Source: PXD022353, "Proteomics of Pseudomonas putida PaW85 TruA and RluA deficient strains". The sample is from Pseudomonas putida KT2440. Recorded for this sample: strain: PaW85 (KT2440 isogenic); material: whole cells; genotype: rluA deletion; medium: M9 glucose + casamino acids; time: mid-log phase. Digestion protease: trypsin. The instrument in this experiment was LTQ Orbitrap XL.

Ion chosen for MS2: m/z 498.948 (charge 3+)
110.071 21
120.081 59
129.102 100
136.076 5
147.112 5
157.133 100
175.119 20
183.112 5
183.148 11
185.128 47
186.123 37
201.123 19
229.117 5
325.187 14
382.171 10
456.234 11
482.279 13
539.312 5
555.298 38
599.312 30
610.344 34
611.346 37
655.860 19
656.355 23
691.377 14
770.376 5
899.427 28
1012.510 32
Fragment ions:
- imm(F), 120.081
- y1-H2O+, 129.102
- y1+, 147.112
- a2+, 157.133
- b2+, 185.128
- internal-GK, 186.123
- y4+, 555.298
- y10++, 599.312
- y11++, 655.860
- y12++, 691.377
- y6+, 770.376
- y7+, 899.427
- y8+, 1012.510
Possible peptides:
1. LALGKLENTFNFK	confident
Matched intensity: 69%; Bond coverage: 8 of 12; Precursor neutral mass: 1493.822 Da; Order not fixed by the main ion series: G4-K5, N8-T9, F10-F12